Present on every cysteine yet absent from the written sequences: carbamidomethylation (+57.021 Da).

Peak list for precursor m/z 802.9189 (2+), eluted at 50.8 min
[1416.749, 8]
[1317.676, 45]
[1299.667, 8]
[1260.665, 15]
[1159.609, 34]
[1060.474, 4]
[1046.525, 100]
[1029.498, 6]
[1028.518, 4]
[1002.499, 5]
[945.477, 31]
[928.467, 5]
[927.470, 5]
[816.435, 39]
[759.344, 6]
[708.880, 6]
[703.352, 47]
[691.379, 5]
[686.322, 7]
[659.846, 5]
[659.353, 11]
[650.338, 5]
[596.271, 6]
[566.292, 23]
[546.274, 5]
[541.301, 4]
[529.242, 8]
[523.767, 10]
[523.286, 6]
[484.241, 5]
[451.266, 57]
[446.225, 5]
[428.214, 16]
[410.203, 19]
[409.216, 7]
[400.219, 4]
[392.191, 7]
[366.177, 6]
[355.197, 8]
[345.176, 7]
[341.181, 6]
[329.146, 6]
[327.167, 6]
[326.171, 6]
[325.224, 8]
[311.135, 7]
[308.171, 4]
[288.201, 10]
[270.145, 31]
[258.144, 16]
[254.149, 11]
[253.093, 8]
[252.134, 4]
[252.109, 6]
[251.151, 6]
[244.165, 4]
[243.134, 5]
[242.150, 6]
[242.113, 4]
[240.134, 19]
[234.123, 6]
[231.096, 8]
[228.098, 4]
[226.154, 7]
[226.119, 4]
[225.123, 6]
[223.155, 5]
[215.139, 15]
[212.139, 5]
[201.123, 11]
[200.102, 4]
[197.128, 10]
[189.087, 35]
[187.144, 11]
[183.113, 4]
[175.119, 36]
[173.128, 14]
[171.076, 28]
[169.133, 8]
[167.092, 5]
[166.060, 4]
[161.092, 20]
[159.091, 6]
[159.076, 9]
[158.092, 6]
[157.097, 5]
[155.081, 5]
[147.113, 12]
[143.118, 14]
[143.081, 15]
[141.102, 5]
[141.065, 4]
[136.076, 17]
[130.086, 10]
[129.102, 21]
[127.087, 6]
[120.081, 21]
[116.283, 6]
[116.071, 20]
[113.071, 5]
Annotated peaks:
y1	175.12
y2	288.20
y3	451.27
y4	566.29
y5	703.35
y6	816.44
y7	945.48
y8	1046.53
y8²⁺	523.77
y9	1159.61
y10	1260.67
y11	1317.68
y12	1416.75
y12²⁺	708.88
b2	189.09
b4	345.18
b5	446.23
y1-NH3	158.09
y5-NH3	686.32
y7-H2O	927.47
y8-H2O	1028.52
y8-NH3	1029.50
y11-H2O	1299.67
y11-H2O²⁺	650.34
b2-H2O	171.08
b3-H2O	270.15
b4-H2O	327.17
b5-H2O	428.21
b6-H2O	541.30
a2	161.09
internal VG-CO	129.10
internal GT-H2O	141.07
internal VG	157.10
internal GT	159.08
internal TV-CO	173.13
internal TV-H2O	183.11
internal TI-CO	187.14
internal TI-H2O	197.13
internal TV	201.12
internal TI	215.14
internal IH-CO	223.16
internal EI-H2O	225.12
internal TE	231.10
internal TVG-H2O	240.13
internal EI	243.13
internal IH	251.15
internal HD	253.09
internal TVG	258.14
internal IHD	366.18
internal IHDY	529.24
Y immonium	136.08
y7-H2O 13C	928.47
Putative peptide: STVGTITEIHDYLR
ID confidence: 0.99
Mods: none
Theoretical neutral mass: 1603.8206 Da
Error: +1.7 ppm
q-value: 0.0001
From protein: UvrABC system protein A (uvrA, Q8X5U9)
Location: 96-109
Species: Escherichia coli
Neutral mass: 1603.823 Da
Order taken from the database: S1-T2

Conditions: The sample originates from Escherichia coli. Digestion of the proteins employed trypsin. Setup: Q Exactive, HCD.